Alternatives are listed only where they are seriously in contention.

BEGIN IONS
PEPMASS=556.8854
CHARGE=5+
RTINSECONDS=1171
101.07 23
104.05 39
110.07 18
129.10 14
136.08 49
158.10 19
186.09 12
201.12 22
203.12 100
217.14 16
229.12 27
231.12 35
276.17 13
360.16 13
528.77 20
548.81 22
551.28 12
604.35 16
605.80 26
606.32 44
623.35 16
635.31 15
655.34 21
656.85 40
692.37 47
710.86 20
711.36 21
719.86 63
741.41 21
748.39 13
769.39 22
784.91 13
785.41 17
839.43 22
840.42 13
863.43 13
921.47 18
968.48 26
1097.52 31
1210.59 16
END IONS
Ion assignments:
- 276.17: y2 +TR
- 604.35: y5 +AKE
- 741.41: y6 +H
- 548.81: y9^2 +IEI
- 656.85: y11^2 +TD
- 692.37: y12^2 +A
- 784.91: y14^2 +GQ
- 921.47: b9
- 635.31: b12^2 +YQG
- 840.42: y15-NH3^2
- 217.14: a2
- 101.07: imm. Q
- 104.05: imm. M
- 110.07: imm. H
- 136.08: imm. Y
- 785.41: y14^2 13C
Assignment: IMIHQPSGGYQGQATDIEIHAKETR
Estimated confidence: very likely
Formula: C119H190N36O39S | Monoisotopic mass: 2779.3712 Da | Precursor error: +7.0 ppm | Bonds covered: 9 of 24 | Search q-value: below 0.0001 | Measured neutral mass: 2779.391 Da

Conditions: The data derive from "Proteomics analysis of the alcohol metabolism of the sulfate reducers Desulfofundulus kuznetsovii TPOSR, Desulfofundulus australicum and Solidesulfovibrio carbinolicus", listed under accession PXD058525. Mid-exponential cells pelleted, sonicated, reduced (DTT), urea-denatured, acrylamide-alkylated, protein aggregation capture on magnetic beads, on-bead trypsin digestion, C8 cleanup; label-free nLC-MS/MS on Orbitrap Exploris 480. Recorded for this sample: material: cells; genotype: wild type; treatment: electron donor: ethanol; dose: 20 mM; medium: sulfate basal medium with cobalt and vitamin B12; time: mid-exponential phase. The peptides come from proteins digested with trypsin. These are HCD spectra acquired on Orbitrap Exploris 480.